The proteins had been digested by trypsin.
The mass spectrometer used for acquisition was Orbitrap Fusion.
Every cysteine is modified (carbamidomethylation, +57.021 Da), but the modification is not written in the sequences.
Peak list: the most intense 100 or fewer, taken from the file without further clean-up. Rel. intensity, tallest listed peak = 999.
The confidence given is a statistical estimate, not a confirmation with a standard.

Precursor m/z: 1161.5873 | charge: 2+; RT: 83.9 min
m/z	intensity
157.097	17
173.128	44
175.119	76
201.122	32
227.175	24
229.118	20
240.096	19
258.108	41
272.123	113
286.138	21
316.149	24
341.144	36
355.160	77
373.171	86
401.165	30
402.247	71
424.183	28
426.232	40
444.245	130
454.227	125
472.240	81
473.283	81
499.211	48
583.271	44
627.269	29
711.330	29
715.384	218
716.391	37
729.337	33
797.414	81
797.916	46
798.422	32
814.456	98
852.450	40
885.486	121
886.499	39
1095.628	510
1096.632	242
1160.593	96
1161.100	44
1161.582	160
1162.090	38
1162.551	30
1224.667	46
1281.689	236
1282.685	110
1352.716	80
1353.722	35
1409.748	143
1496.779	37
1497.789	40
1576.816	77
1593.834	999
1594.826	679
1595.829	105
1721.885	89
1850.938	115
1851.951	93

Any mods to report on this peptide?
No reportable modification.

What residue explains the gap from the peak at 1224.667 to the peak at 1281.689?
The match is glycine (G): gap 57.022, residue mass 57.021.

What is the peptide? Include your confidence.
  SIDGVEQPSGAGEPLAVNQANLR, 0.99

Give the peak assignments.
{"157.097": "int(GV)", "173.128": "a2", "175.119": "y1", "201.122": "b2", "229.118": "int(ID)", "240.096": "int(EQ-H2O)", "258.108": "int(EQ)", "272.123": "int(DGV)", "286.138": "int(IDG)", "316.149": "b3", "355.160": "b4-H2O", "373.171": "b4", "401.165": "int(DGVE)", "402.247": "y3", "444.245": "a5", "454.227": "b5-H2O", "472.240": "b5", "473.283": "y4", "499.211": "int(PSGAGE)", "583.271": "b6-H2O", "711.330": "b7-H2O", "715.384": "y6", "716.391": "y6 isotope", "729.337": "b7", "797.414": "y16^2", "797.916": "y16^2 isotope", "798.422": "y16^2 2nd isotope", "814.456": "y7", "852.450": "y17-H2O^2", "885.486": "y8", "1095.628": "y10", "1096.632": "y10 isotope", "1161.582": "precursor^2", "1162.090": "precursor^2 isotope", "1224.667": "y11", "1281.689": "y12", "1282.685": "y12 isotope", "1352.716": "y13", "1353.722": "y13 isotope", "1409.748": "y14", "1496.779": "y15", "1497.789": "y15 isotope", "1576.816": "y16-NH3", "1593.834": "y16", "1594.826": "y16 isotope", "1595.829": "y16 2nd isotope", "1721.885": "y17", "1850.938": "y18", "1851.951": "y18 isotope"}

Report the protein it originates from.
Penicillin-binding protein 2 (pbpA, Q5LWC5, Ruegeria pomeroyi), residues 480 to 502.

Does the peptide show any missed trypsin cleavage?
The peptide contains none.

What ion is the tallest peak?
The peak at m/z 1593.834 belongs to y16, i.e. the last 16 residues (PSGAGEPLAVNQANLR), charge 1+.

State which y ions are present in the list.
y1, y3, y4, y6, y7, y8, y10, y11, y12, y13, y14, y15, y16, y17 and y18.